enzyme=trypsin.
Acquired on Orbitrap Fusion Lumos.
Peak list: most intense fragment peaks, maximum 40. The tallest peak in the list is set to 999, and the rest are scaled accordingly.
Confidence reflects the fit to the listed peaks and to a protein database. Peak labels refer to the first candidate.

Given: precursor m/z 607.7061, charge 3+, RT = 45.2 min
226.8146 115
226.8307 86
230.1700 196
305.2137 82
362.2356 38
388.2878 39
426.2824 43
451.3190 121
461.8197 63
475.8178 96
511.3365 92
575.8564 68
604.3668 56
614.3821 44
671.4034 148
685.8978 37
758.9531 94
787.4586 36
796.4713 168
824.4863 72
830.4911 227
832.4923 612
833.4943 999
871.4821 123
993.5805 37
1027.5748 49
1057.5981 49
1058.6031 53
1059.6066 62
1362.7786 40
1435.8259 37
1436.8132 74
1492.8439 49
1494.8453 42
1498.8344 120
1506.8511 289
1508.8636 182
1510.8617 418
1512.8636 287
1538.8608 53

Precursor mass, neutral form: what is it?
The calculation (m/z − 1.00728) × 3 returns 1820.096 Da.

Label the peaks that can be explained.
[(671.4034, "y3+"), (871.4821, "y5+"), (451.3190, "y1+"), (475.8178, "b4++"), (511.3365, "b5++"), (305.2137, "whole tag"), (575.8564, "b6++"), (604.3668, "b7++"), (1027.5748, "y7+"), (614.3821, "y2+"), (426.2824, "b3++"), (362.2356, "b1+"), (685.8978, "b8++")]

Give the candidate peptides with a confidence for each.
{"[TMTpro]-GK[TMTpro]GVAEGYK[TMTpro]": "99%"}